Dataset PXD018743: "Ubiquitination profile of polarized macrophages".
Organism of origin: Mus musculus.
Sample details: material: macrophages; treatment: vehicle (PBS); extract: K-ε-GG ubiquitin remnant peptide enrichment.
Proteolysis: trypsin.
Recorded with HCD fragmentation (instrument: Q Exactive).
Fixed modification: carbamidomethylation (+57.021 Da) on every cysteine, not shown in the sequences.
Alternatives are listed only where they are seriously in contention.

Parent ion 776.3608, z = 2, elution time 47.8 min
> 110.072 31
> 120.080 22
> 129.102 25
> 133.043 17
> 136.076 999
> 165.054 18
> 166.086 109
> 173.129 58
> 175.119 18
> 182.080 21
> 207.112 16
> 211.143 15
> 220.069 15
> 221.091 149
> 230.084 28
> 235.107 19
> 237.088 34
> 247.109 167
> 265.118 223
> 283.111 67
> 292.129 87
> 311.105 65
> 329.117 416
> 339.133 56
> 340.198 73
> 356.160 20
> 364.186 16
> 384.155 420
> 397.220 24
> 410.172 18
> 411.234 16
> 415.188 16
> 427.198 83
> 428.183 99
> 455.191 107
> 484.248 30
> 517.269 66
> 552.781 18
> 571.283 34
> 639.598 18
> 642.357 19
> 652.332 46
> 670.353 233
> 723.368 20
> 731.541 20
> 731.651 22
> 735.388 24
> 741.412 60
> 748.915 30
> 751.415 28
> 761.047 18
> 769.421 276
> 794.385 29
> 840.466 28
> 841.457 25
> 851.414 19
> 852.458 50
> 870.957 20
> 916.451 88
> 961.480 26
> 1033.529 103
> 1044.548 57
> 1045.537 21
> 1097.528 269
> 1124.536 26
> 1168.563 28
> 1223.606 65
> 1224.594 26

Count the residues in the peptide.
13 residues.

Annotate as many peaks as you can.
immonium Y at 136.076, y1 at 182.080, internal YA-28 at 207.112, b2 at 221.091, internal YA at 235.107, internal VM[Oxidation] at 247.109, y2-64 at 265.118, internal GYA at 292.129, y2-18 at 311.105, y2 at 329.117, internal PK[GG] at 340.198, a3 at 356.160, y3-64 at 364.186, b3 at 384.155, internal PK[GG]G at 397.220, y3-18 at 410.172, internal APK[GG] at 411.234, a4 at 427.198, y3 at 428.183, b4 at 455.191, internal PK[GG]GS at 484.248, internal PK[GG]GSS at 571.283, internal PK[GG]GSSV at 670.353, b6 at 794.385, b7 at 851.414, y9-64 at 1033.529, y9 at 1097.528, b10 at 1124.536, y10 at 1168.563, b11 at 1223.606

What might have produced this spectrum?
YGYAPK[GG]GSSVVM[Oxidation]Y
Match confidence: very strong
Alternatives: none found

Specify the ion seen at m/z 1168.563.
It is y10 at m/z 1168.563: the last 10 residues (APKGSSVVMY), charge 1+.

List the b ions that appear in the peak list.
b2, b3, b4, b6, b7, b10 and b11.